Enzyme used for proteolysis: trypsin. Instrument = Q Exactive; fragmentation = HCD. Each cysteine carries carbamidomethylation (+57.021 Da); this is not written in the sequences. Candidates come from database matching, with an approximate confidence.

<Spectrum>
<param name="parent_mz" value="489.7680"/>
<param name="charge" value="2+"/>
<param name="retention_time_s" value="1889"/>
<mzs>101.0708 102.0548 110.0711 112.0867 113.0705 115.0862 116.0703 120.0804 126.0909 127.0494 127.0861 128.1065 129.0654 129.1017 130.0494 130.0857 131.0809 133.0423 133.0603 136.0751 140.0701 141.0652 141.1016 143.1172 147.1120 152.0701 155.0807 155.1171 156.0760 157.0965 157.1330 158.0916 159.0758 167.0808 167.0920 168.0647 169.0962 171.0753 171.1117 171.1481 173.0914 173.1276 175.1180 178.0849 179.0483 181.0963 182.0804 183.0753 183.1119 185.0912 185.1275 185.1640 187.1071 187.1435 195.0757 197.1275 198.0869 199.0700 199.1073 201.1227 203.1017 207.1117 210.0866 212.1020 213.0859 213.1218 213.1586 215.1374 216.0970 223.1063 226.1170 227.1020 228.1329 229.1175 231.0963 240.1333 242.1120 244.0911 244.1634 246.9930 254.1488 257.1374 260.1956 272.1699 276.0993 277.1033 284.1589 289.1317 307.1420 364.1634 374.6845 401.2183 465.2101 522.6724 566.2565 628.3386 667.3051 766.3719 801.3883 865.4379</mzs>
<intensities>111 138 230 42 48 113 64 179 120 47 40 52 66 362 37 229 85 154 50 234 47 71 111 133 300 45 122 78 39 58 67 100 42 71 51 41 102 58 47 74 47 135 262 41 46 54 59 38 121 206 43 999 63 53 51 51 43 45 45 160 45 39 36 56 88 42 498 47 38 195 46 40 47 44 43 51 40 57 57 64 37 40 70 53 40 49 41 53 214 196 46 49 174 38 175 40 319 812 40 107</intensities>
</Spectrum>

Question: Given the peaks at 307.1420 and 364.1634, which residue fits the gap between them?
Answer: Taking the difference yields 57.0214, in agreement with glycine (G), residue mass 57.0215.

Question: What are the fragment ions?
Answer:
185.1640 a2
766.3719 y7
213.1586 b2
129.1017 y1-H2O
667.3051 y6
147.1120 y1
130.0857 y1-NH3
307.1420 y2
364.1634 y3
566.2565 y5
465.2101 y4
133.0423 immonium C(cam)
865.4379 y8
289.1317 y2-H2O
374.6845 y7-H2O²⁺

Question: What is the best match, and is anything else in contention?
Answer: IVVTTTGCK
Estimated probability: 0.99

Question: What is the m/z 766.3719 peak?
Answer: The identity of the m/z 766.3719 peak is y7: the last 7 residues (VTTTGCK), charge 1+.